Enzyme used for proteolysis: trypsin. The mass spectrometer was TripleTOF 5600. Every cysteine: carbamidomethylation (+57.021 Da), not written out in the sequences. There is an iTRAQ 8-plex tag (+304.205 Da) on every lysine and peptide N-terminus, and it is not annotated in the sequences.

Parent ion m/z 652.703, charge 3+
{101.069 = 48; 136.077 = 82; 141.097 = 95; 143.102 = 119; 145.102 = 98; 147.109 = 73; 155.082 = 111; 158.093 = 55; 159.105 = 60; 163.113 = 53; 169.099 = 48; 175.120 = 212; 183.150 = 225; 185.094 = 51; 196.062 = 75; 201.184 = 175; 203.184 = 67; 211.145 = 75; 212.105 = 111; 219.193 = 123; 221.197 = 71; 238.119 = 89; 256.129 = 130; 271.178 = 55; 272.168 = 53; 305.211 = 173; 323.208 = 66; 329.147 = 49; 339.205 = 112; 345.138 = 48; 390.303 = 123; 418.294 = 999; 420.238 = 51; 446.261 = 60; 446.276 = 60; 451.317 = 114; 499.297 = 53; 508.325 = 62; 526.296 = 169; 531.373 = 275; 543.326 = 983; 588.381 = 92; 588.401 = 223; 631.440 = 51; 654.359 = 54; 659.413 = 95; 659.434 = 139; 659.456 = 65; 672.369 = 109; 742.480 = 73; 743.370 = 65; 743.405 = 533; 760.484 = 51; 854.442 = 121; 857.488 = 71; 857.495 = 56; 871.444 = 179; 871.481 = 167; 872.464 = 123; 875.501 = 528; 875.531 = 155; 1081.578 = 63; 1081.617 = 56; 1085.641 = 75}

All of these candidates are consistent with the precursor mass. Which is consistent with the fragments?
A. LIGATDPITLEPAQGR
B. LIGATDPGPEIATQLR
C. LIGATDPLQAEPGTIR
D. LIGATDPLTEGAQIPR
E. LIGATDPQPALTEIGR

Result: C, LIGATDPLQAEPGTIR. b and y ions matched in the spectrum: 9 for A, 8 for B, 14 for C, 10 for D and 8 for E.

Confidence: near certain, 99%
Annotated peaks: immonium Q at 101.069, internal-PG at 155.082, y(1)-NH3+ at 158.093, y(1)+ at 175.120, internal-PL-CO at 183.150, internal-PL at 211.145, internal-PGT-H2O at 238.119, internal-PGT at 256.129, y(2)-NH3+ at 271.178, y(5)++ at 272.168, intact tag at 305.211, internal-QAE at 329.147, internal-PLQ at 339.205, internal-GATD at 345.138, a(1)+ at 390.303, b(1)+ at 418.294, y(4)+ at 446.276, y(5)-NH3+ at 526.296, b(2)+ at 531.373, y(5)+ at 543.326, b(3)+ at 588.401, a(4)+ at 631.440, y(6)-H2O+ at 654.359, b(4)+ at 659.434, y(6)+ at 672.369, b(5)-H2O+ at 742.480, y(7)+ at 743.405, b(5)+ at 760.484, y(8)-NH3+ at 854.442, b(6)-H2O+ at 857.495, b(6)+ at 875.501, y(10)+ at 1081.617, b(8)+ at 1085.641